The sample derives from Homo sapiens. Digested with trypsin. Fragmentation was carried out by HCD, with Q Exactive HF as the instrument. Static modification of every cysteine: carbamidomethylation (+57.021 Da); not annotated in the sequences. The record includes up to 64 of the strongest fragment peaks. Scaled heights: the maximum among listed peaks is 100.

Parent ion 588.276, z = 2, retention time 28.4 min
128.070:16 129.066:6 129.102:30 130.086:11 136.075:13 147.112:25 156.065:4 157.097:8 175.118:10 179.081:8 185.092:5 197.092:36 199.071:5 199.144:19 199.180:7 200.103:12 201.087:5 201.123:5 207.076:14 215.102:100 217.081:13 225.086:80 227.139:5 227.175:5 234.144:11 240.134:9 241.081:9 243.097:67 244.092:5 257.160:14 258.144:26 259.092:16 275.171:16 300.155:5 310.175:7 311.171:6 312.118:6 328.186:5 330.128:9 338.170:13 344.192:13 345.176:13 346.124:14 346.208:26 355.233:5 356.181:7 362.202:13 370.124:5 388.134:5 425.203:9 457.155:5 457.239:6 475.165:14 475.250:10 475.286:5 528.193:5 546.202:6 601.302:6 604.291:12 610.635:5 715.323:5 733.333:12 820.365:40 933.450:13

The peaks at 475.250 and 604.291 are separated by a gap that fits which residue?
The separation is 129.041, consistent with glutamate (E) at residue mass 129.043.

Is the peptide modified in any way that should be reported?
Yes, it is modified: an acetaldehyde adduct on the N-terminus.

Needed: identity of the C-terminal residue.
Lysine (K)

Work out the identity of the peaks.
128.070 is a1, 129.102 is y1-H2O, 130.086 is y1-NH3, 147.112 is y1, 156.065 is b1, 199.071 is internal-SE-H2O, 200.103 is internal-AQ, 201.087 is internal-EA, 201.123 is internal-SL, 215.102 is a2, 217.081 is internal-SE, 225.086 is b2-H2O, 241.081 is internal-EE-H2O, 243.097 is b2, 257.160 is y2-H2O, 258.144 is y2-NH3, 259.092 is internal-EE, 275.171 is y2, 312.118 is internal-EEA-H2O, 328.186 is a3, 330.128 is internal-EEA, 338.170 is b3-H2O, 346.124 is internal-SEE, 346.208 is y3, 356.181 is b3, 370.124 is internal-EEE-H2O, 388.134 is internal-EEE, 425.203 is b4-H2O, 457.239 is y4-H2O, 475.165 is internal-SEEE, 475.250 is y4, 604.291 is y5, 715.323 is y6-H2O, 733.333 is y6, 820.365 is y7, 933.450 is y8

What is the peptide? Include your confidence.
[Delta:H(2)C(2)]-ESLSEEEAQK (good, 90%)

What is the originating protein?
Serrate RNA effector molecule homolog (SRRT, Q9BXP5), residues 678 to 687.

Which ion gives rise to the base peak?
The ion at m/z 215.102 is a2, corresponding to the first 2 residues (ES), charge 1+, minus CO.

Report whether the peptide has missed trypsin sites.
Zero.